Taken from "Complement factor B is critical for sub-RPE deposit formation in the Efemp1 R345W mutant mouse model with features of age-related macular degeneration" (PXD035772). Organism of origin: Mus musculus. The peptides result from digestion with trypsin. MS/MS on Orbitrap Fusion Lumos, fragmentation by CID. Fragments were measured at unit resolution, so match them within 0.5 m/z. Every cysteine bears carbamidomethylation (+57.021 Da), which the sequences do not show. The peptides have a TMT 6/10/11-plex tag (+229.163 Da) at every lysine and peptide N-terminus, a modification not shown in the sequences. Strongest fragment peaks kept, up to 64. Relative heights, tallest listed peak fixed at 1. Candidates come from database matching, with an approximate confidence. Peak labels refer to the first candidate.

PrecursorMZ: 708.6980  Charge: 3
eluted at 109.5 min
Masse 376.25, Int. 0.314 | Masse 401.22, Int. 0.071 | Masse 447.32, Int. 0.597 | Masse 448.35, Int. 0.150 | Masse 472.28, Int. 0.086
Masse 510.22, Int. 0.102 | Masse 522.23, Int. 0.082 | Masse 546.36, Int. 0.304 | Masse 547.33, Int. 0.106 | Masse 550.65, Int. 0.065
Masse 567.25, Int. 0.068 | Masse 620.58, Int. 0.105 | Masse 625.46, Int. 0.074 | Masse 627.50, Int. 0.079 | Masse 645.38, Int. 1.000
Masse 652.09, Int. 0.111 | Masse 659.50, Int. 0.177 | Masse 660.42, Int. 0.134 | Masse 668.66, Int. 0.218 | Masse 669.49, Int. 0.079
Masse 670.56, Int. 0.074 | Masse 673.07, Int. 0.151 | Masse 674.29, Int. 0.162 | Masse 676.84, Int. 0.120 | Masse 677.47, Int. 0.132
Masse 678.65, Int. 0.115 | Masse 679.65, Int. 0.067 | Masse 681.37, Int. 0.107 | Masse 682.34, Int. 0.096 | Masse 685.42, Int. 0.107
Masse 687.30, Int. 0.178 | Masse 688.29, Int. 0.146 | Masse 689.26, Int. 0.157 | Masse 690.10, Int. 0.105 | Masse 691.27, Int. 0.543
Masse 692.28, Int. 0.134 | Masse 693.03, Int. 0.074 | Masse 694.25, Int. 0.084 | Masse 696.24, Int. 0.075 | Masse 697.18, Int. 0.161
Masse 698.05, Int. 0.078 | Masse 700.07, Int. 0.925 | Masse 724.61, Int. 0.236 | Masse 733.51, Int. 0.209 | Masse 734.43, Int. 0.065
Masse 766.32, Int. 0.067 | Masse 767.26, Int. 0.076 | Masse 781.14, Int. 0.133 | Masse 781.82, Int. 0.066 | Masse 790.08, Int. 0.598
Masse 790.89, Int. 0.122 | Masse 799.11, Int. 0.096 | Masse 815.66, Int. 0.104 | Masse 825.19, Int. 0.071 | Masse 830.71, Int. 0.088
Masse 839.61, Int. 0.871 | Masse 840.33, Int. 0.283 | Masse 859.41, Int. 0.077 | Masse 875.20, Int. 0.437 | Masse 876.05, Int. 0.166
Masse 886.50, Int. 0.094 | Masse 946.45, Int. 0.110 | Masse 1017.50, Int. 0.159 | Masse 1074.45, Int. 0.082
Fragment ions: 376.25 (y1) | 447.32 (y2) | 448.35 (y2 M+1) | 472.28 (b2) | 546.36 (y3) | 547.33 (y3 M+1) | 625.46 (b8++) | 659.50 (y4) | 733.51 (b10++) | 790.08 (b11++) | 839.61 (b12++) | 859.41 (b5) | 875.20 (b13++)
Top candidate: LEEEEEM[Oxidation]NSELVAK
Match probability: 0.90
Mods: oxidation on M7 | Chemical formula: C84[13C]8H152N18[15N]2O34S | Theoretical neutral mass: 2123.0710 Da | Precursor error: +0.6 ppm | Cleavages seen: 7 of 13 | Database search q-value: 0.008